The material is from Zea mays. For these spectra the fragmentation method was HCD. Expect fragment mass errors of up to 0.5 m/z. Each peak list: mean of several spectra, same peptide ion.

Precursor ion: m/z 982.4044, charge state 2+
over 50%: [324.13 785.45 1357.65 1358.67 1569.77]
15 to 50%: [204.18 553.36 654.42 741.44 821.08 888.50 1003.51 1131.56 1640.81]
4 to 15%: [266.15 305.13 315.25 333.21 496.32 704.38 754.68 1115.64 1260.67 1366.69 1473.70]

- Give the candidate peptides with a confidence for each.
  YC(+57.02)APDPEQDFSTGYEGK
Confidence: confident, 99%
Could also be: none

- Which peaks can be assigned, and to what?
  204.18 [y2]; 333.21 [y3]; 496.32 [y4]; 553.36 [y5]; 654.42 [y6]; 741.44 [y7]; 888.50 [y8]; 1003.51 [y9]; 1131.56 [y10]; 1260.67 [y11]; 1357.65 [y12]; 1569.77 [y14]; 785.45 [y14(2+)]; 1640.81 [y15]; 821.08 [y15(2+)]; 324.13 [b2]; 704.38 [b6]; 315.25 [y3-H2O]; 1358.67 [y12 M+1]

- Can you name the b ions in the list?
  b2 and b6.

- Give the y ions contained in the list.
  y2, y3, y4, y5, y6, y7, y8, y9, y10, y11, y12, y14 and y15.